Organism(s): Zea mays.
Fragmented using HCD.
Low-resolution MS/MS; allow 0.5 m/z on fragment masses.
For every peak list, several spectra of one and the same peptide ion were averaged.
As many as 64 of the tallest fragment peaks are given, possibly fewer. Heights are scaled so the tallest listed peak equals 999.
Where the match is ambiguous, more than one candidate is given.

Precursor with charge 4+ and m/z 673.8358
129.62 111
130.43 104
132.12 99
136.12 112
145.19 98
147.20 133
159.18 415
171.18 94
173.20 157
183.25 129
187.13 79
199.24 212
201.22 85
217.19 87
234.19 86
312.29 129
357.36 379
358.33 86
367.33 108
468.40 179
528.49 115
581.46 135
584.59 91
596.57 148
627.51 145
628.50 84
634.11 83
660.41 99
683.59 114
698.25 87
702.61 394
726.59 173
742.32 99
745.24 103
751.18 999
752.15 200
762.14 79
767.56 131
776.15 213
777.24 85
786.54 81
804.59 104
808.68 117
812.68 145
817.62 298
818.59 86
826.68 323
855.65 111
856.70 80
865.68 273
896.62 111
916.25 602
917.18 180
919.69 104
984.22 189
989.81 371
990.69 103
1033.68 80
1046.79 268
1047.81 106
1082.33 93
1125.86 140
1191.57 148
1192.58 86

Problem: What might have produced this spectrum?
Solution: ESLLSANFTNDPHRDVESVLTGYK (99%)

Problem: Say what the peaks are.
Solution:
y1	147.20
y3	367.33
y4	468.40
y5	581.46
y7	767.56
y8	896.62
y11(2+)	634.11
y12(2+)	702.61
y13(2+)	751.18
y14(2+)	808.68
y15(2+)	865.68
y16(2+)	916.25
y17(2+)	989.81
y17(3+)	660.41
y18(2+)	1046.79
y19(2+)	1082.33
y20(2+)	1125.86
b2	217.19
b2-H2O	199.24
b3-H2O	312.29
Y immonium	136.12

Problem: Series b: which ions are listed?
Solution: b2.

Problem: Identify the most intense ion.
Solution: The signal at m/z 751.18 is annotated y13(2+): the last 13 residues (PHRDVESVLTGYK), charge 2+.

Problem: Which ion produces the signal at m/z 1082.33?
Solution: The m/z 1082.33 peak is y19(2+), meaning the last 19 residues (ANFTNDPHRDVESVLTGYK), charge 2+.

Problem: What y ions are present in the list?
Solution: y1, y3, y4, y5, y7, y8, y11, y12, y13, y14, y15, y16, y17, y18, y19 and y20.